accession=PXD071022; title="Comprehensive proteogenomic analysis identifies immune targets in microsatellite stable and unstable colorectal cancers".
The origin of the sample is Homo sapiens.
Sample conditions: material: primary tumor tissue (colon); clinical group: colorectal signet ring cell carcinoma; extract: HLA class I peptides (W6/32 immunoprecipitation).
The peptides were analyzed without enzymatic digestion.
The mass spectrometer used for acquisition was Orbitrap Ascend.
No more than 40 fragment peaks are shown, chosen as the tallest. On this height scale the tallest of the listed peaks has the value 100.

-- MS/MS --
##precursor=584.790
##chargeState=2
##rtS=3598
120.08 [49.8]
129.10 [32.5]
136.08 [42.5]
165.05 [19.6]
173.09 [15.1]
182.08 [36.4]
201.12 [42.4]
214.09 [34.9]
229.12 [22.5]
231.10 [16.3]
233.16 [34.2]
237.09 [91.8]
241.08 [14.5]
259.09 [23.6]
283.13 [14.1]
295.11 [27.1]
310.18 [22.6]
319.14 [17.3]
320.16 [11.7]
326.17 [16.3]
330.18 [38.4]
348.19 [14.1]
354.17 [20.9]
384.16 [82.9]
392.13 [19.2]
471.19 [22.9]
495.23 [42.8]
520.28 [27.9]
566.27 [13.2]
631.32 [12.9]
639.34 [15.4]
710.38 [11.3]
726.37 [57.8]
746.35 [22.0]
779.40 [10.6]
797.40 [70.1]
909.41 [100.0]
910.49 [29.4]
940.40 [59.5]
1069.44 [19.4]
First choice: EEIASTDLKY
P(correct): 0.99
Other contenders: none close
Mods: none; Theoretical neutral mass: 1167.5659 Da; Share of listed intensity explained: 30%; Bond coverage: 6 of 9; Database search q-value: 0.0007; Protein: Immunoglobulin-binding protein 1 (IGBP1, P78318); Protein positions: 69-78
Interpreted peaks: 136.08 [immonium Y] | 182.08 [y1] | 231.10 [a2] | 241.08 [b2-H2O] | 259.09 [b2] | 310.18 [y2] | 354.17 [b3-H2O] | 520.28 [y4-H2O] | 639.34 [y5] | 726.37 [y6] | 779.40 [y7-H2O] | 797.40 [y7] | 910.49 [y8]